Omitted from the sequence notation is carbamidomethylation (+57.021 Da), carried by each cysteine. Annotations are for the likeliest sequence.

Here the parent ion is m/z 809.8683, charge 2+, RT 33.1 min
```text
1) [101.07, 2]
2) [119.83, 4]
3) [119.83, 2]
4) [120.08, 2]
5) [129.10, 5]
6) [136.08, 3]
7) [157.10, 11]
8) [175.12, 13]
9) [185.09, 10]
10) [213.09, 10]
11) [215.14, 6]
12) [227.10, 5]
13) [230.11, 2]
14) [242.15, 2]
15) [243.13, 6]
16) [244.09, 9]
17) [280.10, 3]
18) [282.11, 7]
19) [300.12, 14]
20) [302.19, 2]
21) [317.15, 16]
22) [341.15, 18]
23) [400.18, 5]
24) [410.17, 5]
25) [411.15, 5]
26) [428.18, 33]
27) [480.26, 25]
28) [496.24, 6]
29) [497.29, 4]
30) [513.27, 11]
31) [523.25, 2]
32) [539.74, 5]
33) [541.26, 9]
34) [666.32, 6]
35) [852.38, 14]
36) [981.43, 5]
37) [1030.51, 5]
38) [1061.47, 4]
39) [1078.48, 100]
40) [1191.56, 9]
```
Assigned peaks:
175.12: y1
480.26: y4
666.32: y6
852.38: y8
981.43: y9
1078.48: y10
539.74: y10++
1191.56: y11
185.09: b2
300.12: b3
428.18: b4
541.26: b5
282.11: b3-H2O
410.17: b4-H2O
411.15: b4-NH3
523.25: b5-H2O
157.10: a2
400.18: a4
513.27: a5
213.09: int. PD
227.10: int. PE
242.15: int. QL
244.09: int. DQ
341.15: int. PDQ
101.07: imm(Q)
136.08: imm(Y)
Possible peptides:
* SPDQLPEGEADAYAR	99%
Modified residues: none; Matched intensity: 83%; Protein's organism: Phaeodactylum tricornutum; Observed mass: 1617.722 Da; Residues the ladder does not order: S1-P2, G8-E9, A10-D11, A12-A14

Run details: Source species: Phaeodactylum tricornutum. Experimental condition: strain: Pt1 CCMP2561; material: cells; time: 7 days. Digested with trypsin. Instrument: Q Exactive HF, HCD.